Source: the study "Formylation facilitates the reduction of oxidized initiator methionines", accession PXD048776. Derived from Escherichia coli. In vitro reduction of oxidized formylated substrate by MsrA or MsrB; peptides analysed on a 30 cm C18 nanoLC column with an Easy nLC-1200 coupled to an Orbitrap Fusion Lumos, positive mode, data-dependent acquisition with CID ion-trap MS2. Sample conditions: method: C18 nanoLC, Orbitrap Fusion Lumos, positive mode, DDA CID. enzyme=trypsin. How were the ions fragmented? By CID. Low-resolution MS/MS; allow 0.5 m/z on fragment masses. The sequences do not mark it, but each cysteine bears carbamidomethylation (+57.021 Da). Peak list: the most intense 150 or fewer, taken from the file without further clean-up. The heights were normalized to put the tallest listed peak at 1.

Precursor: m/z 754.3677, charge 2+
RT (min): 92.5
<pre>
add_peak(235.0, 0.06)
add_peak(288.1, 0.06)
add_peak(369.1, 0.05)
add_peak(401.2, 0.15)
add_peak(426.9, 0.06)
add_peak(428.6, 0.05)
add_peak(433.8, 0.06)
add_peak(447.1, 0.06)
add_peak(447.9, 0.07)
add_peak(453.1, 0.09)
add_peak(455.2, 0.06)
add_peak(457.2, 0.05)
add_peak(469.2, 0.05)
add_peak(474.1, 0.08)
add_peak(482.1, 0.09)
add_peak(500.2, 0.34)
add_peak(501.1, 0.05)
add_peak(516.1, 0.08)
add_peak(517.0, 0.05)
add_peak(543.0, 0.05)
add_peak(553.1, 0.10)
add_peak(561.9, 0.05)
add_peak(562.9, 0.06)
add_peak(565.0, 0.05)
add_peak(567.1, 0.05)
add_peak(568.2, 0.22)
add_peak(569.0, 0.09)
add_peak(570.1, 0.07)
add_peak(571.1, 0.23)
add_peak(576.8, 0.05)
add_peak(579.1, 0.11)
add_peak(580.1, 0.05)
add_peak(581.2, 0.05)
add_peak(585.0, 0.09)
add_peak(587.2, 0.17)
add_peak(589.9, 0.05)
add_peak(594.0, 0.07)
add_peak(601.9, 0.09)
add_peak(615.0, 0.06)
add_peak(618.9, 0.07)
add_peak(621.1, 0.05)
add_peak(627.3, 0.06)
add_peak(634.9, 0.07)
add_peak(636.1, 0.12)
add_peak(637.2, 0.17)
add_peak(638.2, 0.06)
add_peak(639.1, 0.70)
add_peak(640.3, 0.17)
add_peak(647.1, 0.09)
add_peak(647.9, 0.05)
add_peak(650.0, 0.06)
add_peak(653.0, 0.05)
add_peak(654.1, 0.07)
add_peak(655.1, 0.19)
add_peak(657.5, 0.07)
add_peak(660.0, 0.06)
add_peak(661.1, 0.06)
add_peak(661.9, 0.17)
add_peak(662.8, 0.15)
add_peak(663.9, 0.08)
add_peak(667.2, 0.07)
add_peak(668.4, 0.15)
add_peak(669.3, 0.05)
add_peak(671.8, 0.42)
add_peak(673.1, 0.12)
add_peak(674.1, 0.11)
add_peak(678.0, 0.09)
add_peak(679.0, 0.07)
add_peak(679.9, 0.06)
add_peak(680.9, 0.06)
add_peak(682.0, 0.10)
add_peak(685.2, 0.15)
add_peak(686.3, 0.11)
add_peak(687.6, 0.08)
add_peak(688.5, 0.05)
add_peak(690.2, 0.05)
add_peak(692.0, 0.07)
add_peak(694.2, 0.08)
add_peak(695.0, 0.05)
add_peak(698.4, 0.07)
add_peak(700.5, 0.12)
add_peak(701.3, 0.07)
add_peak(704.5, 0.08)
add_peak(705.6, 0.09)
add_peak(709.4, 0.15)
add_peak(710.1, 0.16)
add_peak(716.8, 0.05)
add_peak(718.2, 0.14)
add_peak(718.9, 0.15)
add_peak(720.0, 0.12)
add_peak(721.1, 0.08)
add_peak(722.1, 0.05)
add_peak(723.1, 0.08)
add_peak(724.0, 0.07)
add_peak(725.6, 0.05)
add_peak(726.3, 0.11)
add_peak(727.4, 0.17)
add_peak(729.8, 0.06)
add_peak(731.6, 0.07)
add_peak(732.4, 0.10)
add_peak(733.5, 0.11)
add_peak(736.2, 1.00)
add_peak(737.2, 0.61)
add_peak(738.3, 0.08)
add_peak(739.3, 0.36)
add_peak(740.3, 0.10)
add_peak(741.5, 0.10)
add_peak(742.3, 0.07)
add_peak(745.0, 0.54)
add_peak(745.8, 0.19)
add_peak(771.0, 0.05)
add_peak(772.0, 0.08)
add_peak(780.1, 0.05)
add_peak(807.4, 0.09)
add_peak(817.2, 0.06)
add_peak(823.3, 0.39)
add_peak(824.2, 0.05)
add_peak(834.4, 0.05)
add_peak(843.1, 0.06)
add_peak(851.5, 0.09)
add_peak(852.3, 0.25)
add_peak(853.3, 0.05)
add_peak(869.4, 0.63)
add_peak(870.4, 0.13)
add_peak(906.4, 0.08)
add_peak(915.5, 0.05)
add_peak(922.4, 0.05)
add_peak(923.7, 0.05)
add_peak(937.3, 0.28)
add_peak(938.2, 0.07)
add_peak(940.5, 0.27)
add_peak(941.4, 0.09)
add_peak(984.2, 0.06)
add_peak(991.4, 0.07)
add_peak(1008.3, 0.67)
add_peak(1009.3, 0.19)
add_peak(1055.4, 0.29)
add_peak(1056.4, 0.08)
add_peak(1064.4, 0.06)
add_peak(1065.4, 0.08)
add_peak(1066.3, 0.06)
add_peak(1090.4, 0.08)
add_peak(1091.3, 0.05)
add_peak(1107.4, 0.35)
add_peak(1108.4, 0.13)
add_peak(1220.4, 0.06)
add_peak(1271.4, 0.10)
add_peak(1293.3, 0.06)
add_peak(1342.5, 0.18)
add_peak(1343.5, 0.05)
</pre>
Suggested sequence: GTEIVANAIADSEAF
Assignment confidence: 99%
Next best: n/a
Chemical formula: C65H102N16O25
Intensity explained: 41%
Cleavages seen: 10 of 14
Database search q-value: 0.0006
Protein's organism: Escherichia coli
Order taken from the database: G1-E3, A8-I9, S12-E13
Identified fragments:
288.1  b3
401.2  b4
453.1  y4
482.1  b5-H2O
500.2  b5
501.1  b5 isotope
568.2  y5
569.0  y5 isotope
571.1  b6
639.1  y6
640.3  y6 isotope
667.2  b7-H2O
685.2  b7
745.0  precursor-H2O^2+
823.3  y8
824.2  y8 isotope
851.5  b9-H2O
852.3  b9-NH3
853.3  b9-NH3 isotope
869.4  b9
870.4  b9 isotope
922.4  b10-H2O
937.3  y9
938.2  y9 isotope
940.5  b10
941.4  b10 isotope
991.4  y10-NH3
1008.3  y10
1009.3  y10 isotope
1055.4  b11
1056.4  b11 isotope
1090.4  y11-NH3
1091.3  y11-NH3 isotope
1107.4  y11
1108.4  y11 isotope
1220.4  y12
1271.4  b13
1342.5  b14
1343.5  b14 isotope